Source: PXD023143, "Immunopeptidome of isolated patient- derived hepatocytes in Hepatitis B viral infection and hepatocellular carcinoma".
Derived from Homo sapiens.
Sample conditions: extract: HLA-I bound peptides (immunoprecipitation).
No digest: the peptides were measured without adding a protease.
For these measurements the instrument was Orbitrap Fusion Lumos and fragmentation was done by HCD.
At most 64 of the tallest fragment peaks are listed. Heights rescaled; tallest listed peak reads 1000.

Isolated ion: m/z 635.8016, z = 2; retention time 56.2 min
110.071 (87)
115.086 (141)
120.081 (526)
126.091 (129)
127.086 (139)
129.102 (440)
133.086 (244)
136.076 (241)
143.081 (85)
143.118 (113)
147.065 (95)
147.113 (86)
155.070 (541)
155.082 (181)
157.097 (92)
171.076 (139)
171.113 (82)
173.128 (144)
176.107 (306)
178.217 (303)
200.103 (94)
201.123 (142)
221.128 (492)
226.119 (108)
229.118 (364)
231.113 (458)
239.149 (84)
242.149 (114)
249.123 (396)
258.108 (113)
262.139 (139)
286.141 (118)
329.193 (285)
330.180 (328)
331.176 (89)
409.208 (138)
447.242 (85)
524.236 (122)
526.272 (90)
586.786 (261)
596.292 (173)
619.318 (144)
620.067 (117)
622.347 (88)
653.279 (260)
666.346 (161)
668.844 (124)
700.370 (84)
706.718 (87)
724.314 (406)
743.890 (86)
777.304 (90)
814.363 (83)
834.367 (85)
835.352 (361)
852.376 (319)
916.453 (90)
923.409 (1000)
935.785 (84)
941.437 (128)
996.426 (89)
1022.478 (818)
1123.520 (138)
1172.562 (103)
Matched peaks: y1 = 147.113, y2 = 262.139, y3 = 409.208, y4 = 524.236, y5 = 653.279, y6 = 724.314, y7 = 852.376, y8 = 923.409, y9 = 1022.478, y10 = 1123.520, b2 = 249.123, y1-H2O = 129.102, y7-H2O = 834.367, y7-NH3 = 835.352, b2-H2O = 231.113, b3-H2O = 330.180, a2 = 221.128, int. VA-CO = 143.118, int. VA = 171.113, int. TV-CO = 173.128, int. AQ = 200.103, int. TV = 201.123, Imm-F = 120.081
Best match: FTVAQAEDFDK
Confidence in the match: 0.99
Not ruled out: none
Elemental formula: C57H83N13O20 | Precursor mass error: +0.7 ppm | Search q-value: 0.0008 | Source protein: Sulfotransferase 2A1 (SULT2A1, Q06520) | Protein's organism: Homo sapiens | Residues whose order the peaks leave open: none